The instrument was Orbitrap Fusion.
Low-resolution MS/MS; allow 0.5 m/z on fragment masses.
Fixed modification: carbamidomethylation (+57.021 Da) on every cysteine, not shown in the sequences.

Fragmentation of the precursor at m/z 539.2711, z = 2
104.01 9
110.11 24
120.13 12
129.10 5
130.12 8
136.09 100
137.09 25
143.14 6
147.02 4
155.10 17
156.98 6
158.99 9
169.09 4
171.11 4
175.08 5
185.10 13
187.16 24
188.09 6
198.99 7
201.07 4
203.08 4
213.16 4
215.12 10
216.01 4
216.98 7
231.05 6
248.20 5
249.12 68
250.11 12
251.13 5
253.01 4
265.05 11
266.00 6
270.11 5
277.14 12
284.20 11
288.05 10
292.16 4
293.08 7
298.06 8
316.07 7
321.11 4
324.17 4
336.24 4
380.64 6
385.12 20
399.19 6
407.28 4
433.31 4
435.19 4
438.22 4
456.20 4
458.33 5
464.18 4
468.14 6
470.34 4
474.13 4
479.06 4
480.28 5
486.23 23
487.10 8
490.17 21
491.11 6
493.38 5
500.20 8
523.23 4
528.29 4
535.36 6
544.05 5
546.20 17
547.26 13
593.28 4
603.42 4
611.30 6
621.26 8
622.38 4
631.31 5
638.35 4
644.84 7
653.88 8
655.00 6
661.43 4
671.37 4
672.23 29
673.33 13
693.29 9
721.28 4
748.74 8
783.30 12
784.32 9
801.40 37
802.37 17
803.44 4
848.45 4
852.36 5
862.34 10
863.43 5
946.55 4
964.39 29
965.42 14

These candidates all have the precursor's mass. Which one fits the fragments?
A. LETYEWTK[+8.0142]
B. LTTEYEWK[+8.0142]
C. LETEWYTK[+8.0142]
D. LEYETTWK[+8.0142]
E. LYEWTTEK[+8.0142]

Option E, LYEWTTEK[+8.0142].

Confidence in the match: 99%
Fragment annotation: 136.09 = immonium Y; 249.12 = a2+; 801.40 = y6+; 964.39 = y7+; 672.23 = y5+; 486.23 = y4+; 385.12 = y3+; 802.37 = y6+ iso1; 155.10 = y1+; 965.42 = y7+ iso1; 673.33 = y5+ iso1; 277.14 = b2+; 783.30 = y6-H2O+; 284.20 = y2+; 158.99 = immonium W; 693.29 = b5+; 487.10 = y4+ iso1